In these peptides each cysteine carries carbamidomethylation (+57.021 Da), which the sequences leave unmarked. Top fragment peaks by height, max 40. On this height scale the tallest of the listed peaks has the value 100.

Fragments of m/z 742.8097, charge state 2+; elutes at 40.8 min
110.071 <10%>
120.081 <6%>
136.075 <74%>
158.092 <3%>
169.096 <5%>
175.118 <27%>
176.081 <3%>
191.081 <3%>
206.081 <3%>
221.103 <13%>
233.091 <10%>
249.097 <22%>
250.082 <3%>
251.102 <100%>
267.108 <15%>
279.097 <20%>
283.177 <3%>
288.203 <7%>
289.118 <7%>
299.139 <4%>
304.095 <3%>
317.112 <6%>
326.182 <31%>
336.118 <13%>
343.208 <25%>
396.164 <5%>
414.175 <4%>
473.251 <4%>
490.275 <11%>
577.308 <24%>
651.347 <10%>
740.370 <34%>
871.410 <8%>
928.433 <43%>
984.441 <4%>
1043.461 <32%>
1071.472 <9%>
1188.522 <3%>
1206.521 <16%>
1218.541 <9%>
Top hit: DYYDGMYSFPAR (99%)
Calculated monoisotopic mass: 1483.6078 Da
Error: -2.0 ppm
Matched intensity: 76%
Neutral mass: 1483.605 Da
Ion assignments:
110.071 <10%> "?"
120.081 <6%> "imm F"
136.075 <74%> "imm Y"
158.092 <3%> "y1-NH3"
169.096 <5%> "int. PA"
175.118 <27%> "y1"
176.081 <3%> "?"
191.081 <3%> "?"
206.081 <3%> "?"
221.103 <13%> "?"
233.091 <10%> "?"
249.097 <22%> "?"
250.082 <3%> "?"
251.102 <100%> "a2"
267.108 <15%> "?"
279.097 <20%> "b2"
283.177 <3%> "?"
288.203 <7%> "?"
289.118 <7%> "?"
299.139 <4%> "?"
304.095 <3%> "int. DGM"
317.112 <6%> "?"
326.182 <31%> "y3-NH3"
336.118 <13%> "int. YDG"
343.208 <25%> "y3"
396.164 <5%> "?"
414.175 <4%> "?"
473.251 <4%> "y4-NH3"
490.275 <11%> "y4"
577.308 <24%> "y5"
651.347 <10%> "?"
740.370 <34%> "y6"
871.410 <8%> "y7"
928.433 <43%> "y8"
984.441 <4%> "?"
1043.461 <32%> "y9"
1071.472 <9%> "?"
1188.522 <3%> "?"
1206.521 <16%> "y10"
1218.541 <9%> "?"

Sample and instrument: Conditions of this sample: run type: standard. Method used for fragmentation: HCD. The peptides are synthetic standards.